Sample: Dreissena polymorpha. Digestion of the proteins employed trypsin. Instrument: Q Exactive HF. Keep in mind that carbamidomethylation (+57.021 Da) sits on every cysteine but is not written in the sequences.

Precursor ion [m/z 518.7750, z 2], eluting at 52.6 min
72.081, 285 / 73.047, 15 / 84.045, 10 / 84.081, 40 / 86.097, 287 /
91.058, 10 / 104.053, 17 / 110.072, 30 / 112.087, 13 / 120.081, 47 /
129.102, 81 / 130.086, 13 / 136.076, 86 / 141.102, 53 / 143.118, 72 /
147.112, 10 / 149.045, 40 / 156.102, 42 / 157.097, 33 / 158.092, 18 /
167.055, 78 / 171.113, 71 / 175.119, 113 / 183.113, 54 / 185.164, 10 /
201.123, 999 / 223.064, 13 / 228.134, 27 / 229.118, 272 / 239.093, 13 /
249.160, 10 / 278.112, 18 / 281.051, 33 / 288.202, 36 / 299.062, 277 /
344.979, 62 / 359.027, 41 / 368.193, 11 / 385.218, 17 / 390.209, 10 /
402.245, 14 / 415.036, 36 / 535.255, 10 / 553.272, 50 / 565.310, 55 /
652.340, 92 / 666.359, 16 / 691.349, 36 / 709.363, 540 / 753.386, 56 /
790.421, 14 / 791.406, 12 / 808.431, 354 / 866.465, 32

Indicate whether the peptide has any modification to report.
No modification to report.

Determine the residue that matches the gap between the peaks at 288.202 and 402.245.
The spacing comes out at 114.043. That corresponds to asparagine (N), residue mass 114.043.

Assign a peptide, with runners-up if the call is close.
DIVGSYNIR
Assignment confidence: 99%

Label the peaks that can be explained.
175.119 → y_1
288.202 → y_2
402.245 → y_3
565.310 → y_4
652.340 → y_5
709.363 → y_6
808.431 → y_7
229.118 → b_2
158.092 → y_1-NH3
385.218 → y_3-NH3
691.349 → y_6-H2O
790.421 → y_7-H2O
791.406 → y_7-NH3
201.123 → a_2
129.102 → VG-CO internal
157.097 → VG internal
228.134 → NI internal
278.112 → YN internal
72.081 → immonium V
86.097 → immonium L/I
112.087 → immonium R-NH3
136.076 → immonium Y

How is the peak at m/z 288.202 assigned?
The ion y_2 gives the peak at m/z 288.202; it corresponds to the last 2 residues (IR), charge 1+.

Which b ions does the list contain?
b2.

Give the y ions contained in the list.
y1, y2, y3, y4, y5, y6 and y7.